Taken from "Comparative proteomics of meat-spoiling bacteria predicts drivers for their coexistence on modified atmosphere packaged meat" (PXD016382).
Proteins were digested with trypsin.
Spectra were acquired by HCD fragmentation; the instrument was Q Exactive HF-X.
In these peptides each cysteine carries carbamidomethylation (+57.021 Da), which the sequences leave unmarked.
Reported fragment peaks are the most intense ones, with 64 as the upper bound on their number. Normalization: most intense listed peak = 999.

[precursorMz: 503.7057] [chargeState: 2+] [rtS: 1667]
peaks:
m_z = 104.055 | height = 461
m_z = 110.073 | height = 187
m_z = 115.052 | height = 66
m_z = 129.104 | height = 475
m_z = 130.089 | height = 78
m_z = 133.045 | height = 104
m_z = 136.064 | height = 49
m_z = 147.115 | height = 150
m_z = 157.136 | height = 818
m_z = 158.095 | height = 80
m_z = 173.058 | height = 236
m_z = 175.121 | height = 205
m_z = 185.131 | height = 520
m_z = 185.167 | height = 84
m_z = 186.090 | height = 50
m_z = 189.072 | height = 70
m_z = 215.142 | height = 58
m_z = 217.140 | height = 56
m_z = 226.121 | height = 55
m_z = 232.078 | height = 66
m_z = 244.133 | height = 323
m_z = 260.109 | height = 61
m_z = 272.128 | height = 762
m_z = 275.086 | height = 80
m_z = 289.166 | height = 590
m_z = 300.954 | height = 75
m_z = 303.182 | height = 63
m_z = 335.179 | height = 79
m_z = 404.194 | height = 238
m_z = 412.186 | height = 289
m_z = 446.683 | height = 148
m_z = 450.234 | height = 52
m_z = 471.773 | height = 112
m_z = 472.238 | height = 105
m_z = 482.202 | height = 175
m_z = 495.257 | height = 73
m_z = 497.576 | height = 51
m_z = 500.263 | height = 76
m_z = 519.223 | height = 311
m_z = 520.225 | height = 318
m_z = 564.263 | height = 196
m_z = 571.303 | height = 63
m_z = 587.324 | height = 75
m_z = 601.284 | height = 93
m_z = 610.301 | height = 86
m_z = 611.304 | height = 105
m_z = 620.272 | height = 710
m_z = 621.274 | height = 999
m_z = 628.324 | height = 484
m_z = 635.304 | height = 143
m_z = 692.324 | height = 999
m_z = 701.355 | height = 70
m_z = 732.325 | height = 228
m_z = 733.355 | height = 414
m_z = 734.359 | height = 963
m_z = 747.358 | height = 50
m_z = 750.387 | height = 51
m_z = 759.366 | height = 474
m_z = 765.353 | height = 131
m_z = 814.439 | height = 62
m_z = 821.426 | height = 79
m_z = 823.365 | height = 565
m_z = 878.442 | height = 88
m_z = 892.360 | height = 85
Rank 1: [+43.0058]-ACMEHGMK (confidence 40%)
Neutral mass: 1005.397 Da
Peak assignments: y1+ = 147.115 | y3+ = 335.179 | y4+ = 472.238 | y5+ = 601.284 | y6+ = 732.325 | y7+ = 892.360 | y7++ = 446.683 | b1+ = 115.052 | b2+ = 275.086 | y1-H2O+ = 129.104 | y1-NH3+ = 130.089 | immonium M = 104.055 | immonium H = 110.073 | immonium C(cam) = 133.045